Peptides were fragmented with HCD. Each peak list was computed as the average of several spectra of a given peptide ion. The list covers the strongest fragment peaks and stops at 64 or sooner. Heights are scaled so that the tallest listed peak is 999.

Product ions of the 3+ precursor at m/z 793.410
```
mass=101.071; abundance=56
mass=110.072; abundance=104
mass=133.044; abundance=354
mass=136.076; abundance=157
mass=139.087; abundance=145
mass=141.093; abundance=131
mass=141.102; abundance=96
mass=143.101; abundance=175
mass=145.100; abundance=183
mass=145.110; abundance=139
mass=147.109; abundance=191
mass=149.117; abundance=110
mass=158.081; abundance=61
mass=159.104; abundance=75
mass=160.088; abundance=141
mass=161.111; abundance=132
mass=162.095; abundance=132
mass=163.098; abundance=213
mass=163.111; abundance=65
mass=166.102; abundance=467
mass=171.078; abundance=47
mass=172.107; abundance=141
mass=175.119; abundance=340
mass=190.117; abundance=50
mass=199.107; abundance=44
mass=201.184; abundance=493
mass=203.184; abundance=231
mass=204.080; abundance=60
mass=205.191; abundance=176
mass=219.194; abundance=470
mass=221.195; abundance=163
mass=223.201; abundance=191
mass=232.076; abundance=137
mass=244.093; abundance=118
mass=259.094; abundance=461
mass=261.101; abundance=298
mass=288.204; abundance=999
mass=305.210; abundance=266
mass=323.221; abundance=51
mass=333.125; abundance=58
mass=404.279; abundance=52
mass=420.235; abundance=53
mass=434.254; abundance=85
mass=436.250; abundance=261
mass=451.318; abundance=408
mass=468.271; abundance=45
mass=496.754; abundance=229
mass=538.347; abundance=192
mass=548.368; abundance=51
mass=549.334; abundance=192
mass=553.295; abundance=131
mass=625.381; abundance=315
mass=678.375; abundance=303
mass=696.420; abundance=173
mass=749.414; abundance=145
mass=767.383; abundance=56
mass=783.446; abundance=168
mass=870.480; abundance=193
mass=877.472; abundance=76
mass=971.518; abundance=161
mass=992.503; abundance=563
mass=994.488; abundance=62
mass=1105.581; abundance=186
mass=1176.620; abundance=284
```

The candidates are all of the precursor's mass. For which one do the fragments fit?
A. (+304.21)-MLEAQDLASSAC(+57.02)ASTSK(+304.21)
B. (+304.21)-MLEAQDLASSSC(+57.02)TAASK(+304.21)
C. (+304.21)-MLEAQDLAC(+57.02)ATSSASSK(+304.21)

Answer: C
Matched b and y ion counts: 10 for A, 10 for B and 15 for C.

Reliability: 99%
Matched peaks: y1 451.318, y2 538.347, y3 625.381, y4 696.420, y5 783.446, y6 870.480, y7 971.518, b1 436.250, b2 549.334, b3 678.375, b4 749.414, b5 877.472, b6 992.503, b7 1105.581, b8 1176.620, internal C(+57.02)AT 333.125, imm. Q 101.071, imm. C(cam) 133.044, whole tag 305.210